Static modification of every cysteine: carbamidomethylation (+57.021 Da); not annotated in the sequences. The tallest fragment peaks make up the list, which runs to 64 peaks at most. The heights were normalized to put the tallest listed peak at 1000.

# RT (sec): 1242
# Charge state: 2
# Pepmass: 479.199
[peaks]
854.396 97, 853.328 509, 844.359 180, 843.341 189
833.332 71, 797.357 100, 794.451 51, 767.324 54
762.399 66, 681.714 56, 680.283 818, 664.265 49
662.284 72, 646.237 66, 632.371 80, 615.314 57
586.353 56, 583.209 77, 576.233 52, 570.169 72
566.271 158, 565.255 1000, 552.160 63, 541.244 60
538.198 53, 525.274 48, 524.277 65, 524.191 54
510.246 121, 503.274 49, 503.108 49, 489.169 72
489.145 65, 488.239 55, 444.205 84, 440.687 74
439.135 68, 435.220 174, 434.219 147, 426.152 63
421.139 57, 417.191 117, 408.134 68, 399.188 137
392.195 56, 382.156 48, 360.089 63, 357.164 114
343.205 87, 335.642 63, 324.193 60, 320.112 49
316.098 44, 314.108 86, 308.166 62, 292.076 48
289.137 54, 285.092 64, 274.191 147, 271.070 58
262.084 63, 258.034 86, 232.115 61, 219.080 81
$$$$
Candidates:
#1 NYDMCVR	99%
Theoretical neutral mass: 956.3844 Da
Backbone bonds with an ion: 5 of 6
Observed mass: 956.383 Da
Fragment matches: y2 (274.191); y3 (434.219); y4 (565.255); y5 (680.283); y6 (843.341); b4 (524.191); y3-NH3 (417.191); y5-H2O (662.284); internal YDMC (570.169)

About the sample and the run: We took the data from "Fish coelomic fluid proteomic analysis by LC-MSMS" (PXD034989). The peptides result from digestion with trypsin. Note that the instrument was timsTOF Pro.